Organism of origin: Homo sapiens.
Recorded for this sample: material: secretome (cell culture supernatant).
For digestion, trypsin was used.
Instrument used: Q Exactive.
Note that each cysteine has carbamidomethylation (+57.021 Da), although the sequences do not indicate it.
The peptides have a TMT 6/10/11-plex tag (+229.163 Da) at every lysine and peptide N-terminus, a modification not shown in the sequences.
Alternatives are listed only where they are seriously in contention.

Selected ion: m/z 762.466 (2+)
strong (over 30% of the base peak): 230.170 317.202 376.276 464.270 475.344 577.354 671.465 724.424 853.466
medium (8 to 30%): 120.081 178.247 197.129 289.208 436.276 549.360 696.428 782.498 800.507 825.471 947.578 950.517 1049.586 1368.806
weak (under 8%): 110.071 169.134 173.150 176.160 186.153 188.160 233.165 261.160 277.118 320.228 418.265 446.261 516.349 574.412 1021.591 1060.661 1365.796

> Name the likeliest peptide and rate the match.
{"SFLFEPVVK": "high"}

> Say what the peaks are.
{"120.081": "F immonium", "169.134": "PV-28 internal", "197.129": "PV internal", "230.170": "whole tag", "233.165": "FL-28 internal", "261.160": "FL internal", "277.118": "FE internal", "289.208": "a1", "317.202": "b1", "376.276": "y1", "436.276": "a2", "446.261": "b2-18", "464.270": "b2", "475.344": "y2", "549.360": "a3", "574.412": "y3", "577.354": "b3", "671.465": "y4", "696.428": "a4", "724.424": "b4", "782.498": "y5-18", "800.507": "y5", "825.471": "a5", "853.466": "b5", "947.578": "y6", "950.517": "b6", "1021.591": "a7", "1049.586": "b7", "1060.661": "y7"}

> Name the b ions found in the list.
b1, b2, b3, b4, b5, b6 and b7.

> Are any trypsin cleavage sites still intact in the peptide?
No missed cleavages.

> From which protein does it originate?
Serine/threonine-protein phosphatase 4 regulatory subunit 3A (PPP4R3A, Q6IN85), residues 577 to 585.